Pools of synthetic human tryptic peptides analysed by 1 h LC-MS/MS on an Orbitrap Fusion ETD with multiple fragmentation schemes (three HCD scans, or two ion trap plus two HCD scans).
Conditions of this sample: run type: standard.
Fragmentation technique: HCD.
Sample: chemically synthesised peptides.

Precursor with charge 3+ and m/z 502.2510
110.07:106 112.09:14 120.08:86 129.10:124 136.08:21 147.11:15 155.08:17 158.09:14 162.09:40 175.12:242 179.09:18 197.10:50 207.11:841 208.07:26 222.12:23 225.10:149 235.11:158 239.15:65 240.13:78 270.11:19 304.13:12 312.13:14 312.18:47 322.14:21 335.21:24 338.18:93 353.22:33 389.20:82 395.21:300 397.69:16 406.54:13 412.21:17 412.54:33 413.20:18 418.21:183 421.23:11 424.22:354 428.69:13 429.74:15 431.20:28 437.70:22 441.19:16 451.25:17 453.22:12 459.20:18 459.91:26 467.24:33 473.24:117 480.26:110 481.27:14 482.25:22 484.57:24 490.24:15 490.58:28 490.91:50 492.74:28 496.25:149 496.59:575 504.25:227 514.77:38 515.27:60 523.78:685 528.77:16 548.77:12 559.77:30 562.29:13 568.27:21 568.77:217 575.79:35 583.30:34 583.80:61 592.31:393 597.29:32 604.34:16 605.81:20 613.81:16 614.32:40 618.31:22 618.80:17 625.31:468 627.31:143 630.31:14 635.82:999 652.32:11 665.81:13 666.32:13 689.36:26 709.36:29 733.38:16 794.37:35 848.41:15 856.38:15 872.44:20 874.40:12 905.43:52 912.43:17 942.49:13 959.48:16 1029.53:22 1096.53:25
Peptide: SFSHSTNLYRHR
Probability: 99%
Alternative assignments: none
Mods: none
Elemental formula: C65H97N23O19
Theoretical neutral mass: 1503.7331 Da
Share of listed intensity explained: 63%
Residues whose order the peaks leave open: N7-L8, Y9-R10
Marked peaks:
110.07  imm H
112.09  imm R-NH3
120.08  imm F
136.08  imm Y
158.09  y1-NH3
175.12  y1
197.10  internal-SH-CO
207.11  a2
225.10  internal-SH
235.11  b2
304.13  b3-H2O
312.13  internal-SHS
312.18  y2
322.14  b3
395.21  y9³⁺
421.23  y6-NH3²⁺
424.22  y10³⁺
429.74  y6²⁺
431.20  a4
441.19  b4-H2O
451.25  y3-NH3
459.20  b4
473.24  y11³⁺
480.26  y7²⁺
496.25  precursor-H2O³⁺
514.77  y8-H2O²⁺
515.27  y8-NH3²⁺
523.78  y8²⁺
583.30  y9-H2O²⁺
583.80  y9-NH3²⁺
592.31  y9²⁺
597.29  b10²⁺
614.32  y4-NH3
627.31  y10-NH3²⁺
635.82  y10²⁺
665.81  b11²⁺
666.32  b11²⁺+i
709.36  y11²⁺
874.40  b8
942.49  y7-NH3
1029.53  y8-NH3